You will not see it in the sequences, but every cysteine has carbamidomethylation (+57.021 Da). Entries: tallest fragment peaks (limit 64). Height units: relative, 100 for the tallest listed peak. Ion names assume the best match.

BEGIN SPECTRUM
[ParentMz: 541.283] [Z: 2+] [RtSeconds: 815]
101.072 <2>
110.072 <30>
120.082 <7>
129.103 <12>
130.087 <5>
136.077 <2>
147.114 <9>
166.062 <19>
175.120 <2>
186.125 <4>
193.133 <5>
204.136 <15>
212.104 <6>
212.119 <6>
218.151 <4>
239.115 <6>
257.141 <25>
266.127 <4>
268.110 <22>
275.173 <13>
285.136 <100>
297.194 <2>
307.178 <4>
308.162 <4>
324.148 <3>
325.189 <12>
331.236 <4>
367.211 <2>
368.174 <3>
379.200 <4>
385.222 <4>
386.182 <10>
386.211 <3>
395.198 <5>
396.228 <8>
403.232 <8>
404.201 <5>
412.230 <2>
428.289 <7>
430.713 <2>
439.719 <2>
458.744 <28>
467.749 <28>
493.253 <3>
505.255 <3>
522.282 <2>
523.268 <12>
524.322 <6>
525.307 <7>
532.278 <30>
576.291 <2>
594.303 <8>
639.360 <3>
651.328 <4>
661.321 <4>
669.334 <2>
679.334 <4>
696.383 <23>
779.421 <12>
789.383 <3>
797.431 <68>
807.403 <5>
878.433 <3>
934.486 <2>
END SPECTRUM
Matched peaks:
  101.072 Q immonium
  110.072 H immonium
  120.082 F immonium
  129.103 y1-18
  130.087 y1-17
  147.114 y1
  186.125 y2-18
  204.136 y2
  239.115 int. HT
  257.141 a2
  266.127 int. HQ
  275.173 y3
  285.136 b2
  368.174 b3-18
  385.222 y4-18
  386.182 b3
  395.198 b7-18^2+
  403.232 y4
  404.201 b7^2+
  430.713 b8-18^2+
  439.719 b8^2+
  458.744 y9-18^2+
  467.749 y9^2+
  523.268 y5-17
  532.278 prec-18^2+
  639.360 y6
  661.321 b6-18
  679.334 b6
  696.383 y7
  779.421 y8-18
  789.383 b7-18
  797.431 y8
  878.433 b8
  934.486 y9
Peptide candidates:
* FHTGVHQAGK | 99%
PTMs: none
Cleavages seen: 8 of 9
Protein match: Suprabasin (SBSN, Q6UWP8)
Location: 480-489
Measured neutral mass: 1080.551 Da
Order not shown by the fragments: V5-H6

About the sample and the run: Sample organism: Homo sapiens. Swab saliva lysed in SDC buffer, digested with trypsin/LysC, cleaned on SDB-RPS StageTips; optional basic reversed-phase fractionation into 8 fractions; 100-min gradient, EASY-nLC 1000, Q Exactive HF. The sample: material: saliva; clinical group: healthy; fraction: 7. Which fragmentation method? HCD.